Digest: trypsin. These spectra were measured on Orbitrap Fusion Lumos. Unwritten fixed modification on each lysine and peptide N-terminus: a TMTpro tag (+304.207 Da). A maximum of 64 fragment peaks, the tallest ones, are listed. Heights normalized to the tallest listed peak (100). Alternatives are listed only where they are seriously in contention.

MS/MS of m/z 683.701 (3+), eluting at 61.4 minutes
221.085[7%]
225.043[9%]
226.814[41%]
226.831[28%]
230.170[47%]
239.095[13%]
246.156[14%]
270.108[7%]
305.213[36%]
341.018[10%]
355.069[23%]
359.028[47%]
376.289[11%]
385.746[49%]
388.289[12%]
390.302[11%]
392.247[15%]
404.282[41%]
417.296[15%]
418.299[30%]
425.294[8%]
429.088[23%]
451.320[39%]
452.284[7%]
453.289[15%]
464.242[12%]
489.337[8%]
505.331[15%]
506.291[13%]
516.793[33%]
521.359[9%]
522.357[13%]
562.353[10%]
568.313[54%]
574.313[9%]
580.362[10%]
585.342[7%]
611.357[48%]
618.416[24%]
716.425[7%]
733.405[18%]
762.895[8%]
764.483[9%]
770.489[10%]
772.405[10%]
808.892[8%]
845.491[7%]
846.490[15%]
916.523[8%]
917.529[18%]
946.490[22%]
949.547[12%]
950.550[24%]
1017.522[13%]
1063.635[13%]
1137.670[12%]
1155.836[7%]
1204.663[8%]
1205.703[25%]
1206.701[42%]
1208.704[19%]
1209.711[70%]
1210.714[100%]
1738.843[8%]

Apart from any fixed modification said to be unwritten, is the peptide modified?
None.

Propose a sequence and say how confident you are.
SNPLGEDFDYRK (99%)

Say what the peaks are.
* 451.320 = y1+
* 770.489 = y3+
* 385.746 = y3++
* 516.793 = y5++
* 574.313 = y6++
* 772.405 = y10++
* 392.247 = b1+
* 506.291 = b2+
* 716.425 = b4+
* 1017.522 = b7+
* 585.342 = b3-H2O+
* 305.213 = tag ion